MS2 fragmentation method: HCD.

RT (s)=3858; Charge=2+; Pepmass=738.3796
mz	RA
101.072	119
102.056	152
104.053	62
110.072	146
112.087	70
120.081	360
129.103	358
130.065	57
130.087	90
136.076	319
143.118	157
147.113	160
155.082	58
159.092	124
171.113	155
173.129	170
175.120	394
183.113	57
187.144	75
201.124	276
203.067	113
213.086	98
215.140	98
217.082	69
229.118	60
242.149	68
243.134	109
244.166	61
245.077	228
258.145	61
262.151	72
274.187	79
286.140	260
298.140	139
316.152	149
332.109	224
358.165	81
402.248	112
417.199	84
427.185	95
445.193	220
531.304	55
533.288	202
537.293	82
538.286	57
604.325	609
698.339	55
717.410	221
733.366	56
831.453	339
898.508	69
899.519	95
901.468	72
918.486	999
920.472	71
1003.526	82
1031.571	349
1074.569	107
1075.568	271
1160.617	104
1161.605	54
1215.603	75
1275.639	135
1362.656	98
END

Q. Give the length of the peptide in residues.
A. Residues: 13.

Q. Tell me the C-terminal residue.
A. It is arginine (R).

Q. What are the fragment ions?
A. 175.120: y1 +R, 274.187: y2 +V, 402.248: y3 +Q, 533.288: y4 +M, 604.325: y5 +A, 717.410: y6 +I, 831.453: y7 +N, 918.486: y8 +S, 1031.571: y9 +L, 1160.617: y10 +E, 1275.639: y11 +D, 201.124: b2 +LS, 316.152: b3 +D, 445.193: b4 +E, 183.113: b2-H2O, 298.140: b3-H2O, 427.185: b4-H2O, 173.129: a2, 417.199: a4, 203.067: internal SD, 215.140: internal EL-CO, 217.082: internal DE-CO, 243.134: internal EL, 245.077: internal DE, 332.109: internal SDE, 101.072: imm. Q, 102.056: imm. E, 104.053: imm. M, 112.087: imm. R-NH3

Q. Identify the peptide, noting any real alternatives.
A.
1. LSDELSNIAMQVR (99%)

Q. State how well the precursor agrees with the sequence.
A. The m/z should be 738.3798 in theory, so the error is -0.2 ppm.

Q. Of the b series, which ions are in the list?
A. b2, b3 and b4.